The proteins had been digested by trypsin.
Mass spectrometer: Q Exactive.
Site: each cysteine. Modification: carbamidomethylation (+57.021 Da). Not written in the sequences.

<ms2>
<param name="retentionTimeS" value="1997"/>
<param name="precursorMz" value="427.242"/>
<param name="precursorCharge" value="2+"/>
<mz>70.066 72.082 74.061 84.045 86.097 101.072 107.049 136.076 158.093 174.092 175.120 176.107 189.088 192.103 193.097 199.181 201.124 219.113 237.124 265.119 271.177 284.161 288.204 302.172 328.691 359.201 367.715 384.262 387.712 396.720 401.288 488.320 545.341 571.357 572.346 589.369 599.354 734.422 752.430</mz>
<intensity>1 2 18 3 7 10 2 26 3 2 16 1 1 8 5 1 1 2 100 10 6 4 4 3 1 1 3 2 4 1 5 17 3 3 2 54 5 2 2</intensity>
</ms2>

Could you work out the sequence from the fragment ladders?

Precursor m/z 427.242, charge 2+, neutral mass 852.469 Da.

y series, read from the C-terminus, beginning at water plus a proton (19.018):
y1 175.120: +156.102 = R
y2 288.204: +113.084 = L/I
y3 401.288: +113.084 = L/I
y4 488.320: +87.032 = S
y5 589.369: +101.049 = T
y6 752.430: +163.061 = Y
From: last y ion; to: whole peptide (MH+); difference: 101.05 = T

Record: peptide TYTSLLR, matched; mass 852.471 Da, calculated. The mass differences alone cannot distinguish L from I.

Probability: 99%
Fragment matches: 175.12 [y1]; 288.20 [y2]; 401.29 [y3]; 488.32 [y4]; 589.37 [y5]; 752.43 [y6]; 265.12 [b2]; 158.09 [y1-NH3]; 271.18 [y2-NH3]; 384.26 [y3-NH3]; 571.36 [y5-H2O]; 572.35 [y5-NH3]; 734.42 [y6-H2O]; 367.72 [y6-H2O(2+)]; 74.06 [a1]; 237.12 [a2]; 189.09 [int. TS]; 201.12 [int. SL]; 284.16 [int. TSL-H2O]; 302.17 [int. TSL]; 86.10 [imm L/I]; 136.08 [imm Y]